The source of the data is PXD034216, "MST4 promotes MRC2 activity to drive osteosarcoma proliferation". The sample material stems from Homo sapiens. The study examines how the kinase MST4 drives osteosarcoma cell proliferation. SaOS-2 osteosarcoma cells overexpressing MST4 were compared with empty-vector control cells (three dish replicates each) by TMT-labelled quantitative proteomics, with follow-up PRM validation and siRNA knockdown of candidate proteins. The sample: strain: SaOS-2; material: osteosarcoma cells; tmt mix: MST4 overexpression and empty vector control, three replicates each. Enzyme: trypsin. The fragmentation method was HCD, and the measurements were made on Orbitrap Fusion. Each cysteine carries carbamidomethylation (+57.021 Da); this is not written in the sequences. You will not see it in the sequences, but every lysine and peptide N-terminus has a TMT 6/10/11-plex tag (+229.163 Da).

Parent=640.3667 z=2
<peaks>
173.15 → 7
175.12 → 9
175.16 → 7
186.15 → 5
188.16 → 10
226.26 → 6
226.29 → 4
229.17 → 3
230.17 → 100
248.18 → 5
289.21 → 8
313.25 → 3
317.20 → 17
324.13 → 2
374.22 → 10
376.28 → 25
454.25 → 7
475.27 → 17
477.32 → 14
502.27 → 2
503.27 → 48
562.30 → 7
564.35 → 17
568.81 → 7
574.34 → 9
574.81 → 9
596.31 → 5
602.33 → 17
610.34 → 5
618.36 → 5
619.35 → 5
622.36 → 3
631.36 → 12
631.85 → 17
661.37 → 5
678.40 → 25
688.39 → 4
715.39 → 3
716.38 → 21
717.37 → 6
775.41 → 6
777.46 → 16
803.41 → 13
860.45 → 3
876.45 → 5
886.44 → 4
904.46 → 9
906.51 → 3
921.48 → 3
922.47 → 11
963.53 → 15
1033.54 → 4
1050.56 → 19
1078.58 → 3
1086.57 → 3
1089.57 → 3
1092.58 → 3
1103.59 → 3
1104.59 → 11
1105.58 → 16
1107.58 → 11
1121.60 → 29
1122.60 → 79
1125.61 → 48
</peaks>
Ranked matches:
1. SGEVNSTK (99%)
Modified residues: only the fixed ones
Formula: C48[13C]8H96N12[15N]2O19
Monoisotopic mass: 1278.7185 Da
Precursor mass error: +0.3 ppm
Bonds covered: 7 of 7
From protein: Protein SCAF11 (SCAF11, Q99590)
Protein's organism: Homo sapiens
Measured neutral mass: 1278.719 Da
Labelled peaks:
<peaks>
173.15 → 7 n/a
175.12 → 9 n/a
175.16 → 7 n/a
186.15 → 5 n/a
188.16 → 10 n/a
226.26 → 6 n/a
226.29 → 4 n/a
229.17 → 3 n/a
230.17 → 100 intact tag
248.18 → 5 n/a
289.21 → 8 a1
313.25 → 3 n/a
317.20 → 17 b1
324.13 → 2 n/a
374.22 → 10 b2
376.28 → 25 y1
454.25 → 7 n/a
475.27 → 17 a3
477.32 → 14 y2
502.27 → 2 n/a
503.27 → 48 b3
562.30 → 7 n/a
564.35 → 17 y3
568.81 → 7 n/a
574.34 → 9 a4
574.81 → 9 n/a
596.31 → 5 n/a
602.33 → 17 b4
610.34 → 5 n/a
618.36 → 5 n/a
619.35 → 5 n/a
622.36 → 3 n/a
631.36 → 12 parent-H2O++
631.85 → 17 parent-NH3++
661.37 → 5 y4-NH3
678.40 → 25 y4
688.39 → 4 a5
715.39 → 3 n/a
716.38 → 21 b5
717.37 → 6 n/a
775.41 → 6 n/a
777.46 → 16 y5
803.41 → 13 b6
860.45 → 3 n/a
876.45 → 5 n/a
886.44 → 4 b7-H2O
904.46 → 9 b7
906.51 → 3 y6
921.48 → 3 n/a
922.47 → 11 n/a
963.53 → 15 y7
1033.54 → 4 n/a
1050.56 → 19 n/a
1078.58 → 3 n/a
1086.57 → 3 n/a
1089.57 → 3 n/a
1092.58 → 3 n/a
1103.59 → 3 n/a
1104.59 → 11 n/a
1105.58 → 16 n/a
1107.58 → 11 n/a
1121.60 → 29 n/a
1122.60 → 79 n/a
1125.61 → 48 n/a
</peaks>